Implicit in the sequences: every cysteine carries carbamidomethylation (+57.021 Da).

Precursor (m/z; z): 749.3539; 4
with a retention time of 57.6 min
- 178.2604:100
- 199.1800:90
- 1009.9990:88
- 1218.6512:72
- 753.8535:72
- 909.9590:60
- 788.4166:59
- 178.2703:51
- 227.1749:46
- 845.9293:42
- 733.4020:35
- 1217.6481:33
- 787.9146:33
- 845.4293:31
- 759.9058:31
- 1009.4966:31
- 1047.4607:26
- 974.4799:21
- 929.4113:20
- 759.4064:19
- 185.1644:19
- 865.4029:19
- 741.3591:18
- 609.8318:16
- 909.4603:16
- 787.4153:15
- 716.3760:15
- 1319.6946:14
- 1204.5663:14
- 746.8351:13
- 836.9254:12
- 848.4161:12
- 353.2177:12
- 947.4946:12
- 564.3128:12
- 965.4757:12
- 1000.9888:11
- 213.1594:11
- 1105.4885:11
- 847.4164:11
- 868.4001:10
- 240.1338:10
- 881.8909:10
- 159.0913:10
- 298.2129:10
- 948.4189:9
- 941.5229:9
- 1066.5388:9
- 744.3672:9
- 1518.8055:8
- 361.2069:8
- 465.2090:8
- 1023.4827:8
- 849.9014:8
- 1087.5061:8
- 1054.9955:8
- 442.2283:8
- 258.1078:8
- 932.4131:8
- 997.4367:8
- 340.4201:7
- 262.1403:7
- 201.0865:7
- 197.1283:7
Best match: KFPVFNPATEEELCQVEEGDKADVDK
Conf.: 90%
Other contenders: n/a
Mods: only the fixed ones; Formula: C130H200N32O47S; Cleavages seen: 9 of 25; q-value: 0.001; From protein: aldehyde dehydrogenase (NAD(+)) (ALDH1A1, A0A096P1S4); Position in protein: 86-111; Observed mass: 2993.386 Da; Order taken from the database: K1-N6, P7-A8, T9-E10, E11-L13, C14-Q15, G19-D23, D25-K26
Peaks accounted for:
b6: 733.40
y18++: 1047.46
b6-NH3: 716.38
y11: 1204.57
y13++: 746.84
b17-H2O++: 1000.99
y10: 1105.49
y8: 847.42
y3: 361.21
y10-H2O: 1087.51
y16++: 932.41
y2: 262.14

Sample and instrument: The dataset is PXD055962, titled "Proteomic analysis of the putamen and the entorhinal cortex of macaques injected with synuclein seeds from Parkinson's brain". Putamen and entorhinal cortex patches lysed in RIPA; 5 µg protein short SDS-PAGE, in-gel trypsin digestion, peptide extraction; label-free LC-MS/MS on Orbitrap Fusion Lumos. Conditions of this sample: organism: Papio (baboon). Digestion was done with trypsin. Fragmentation by HCD; spectra measured on Orbitrap Fusion Lumos.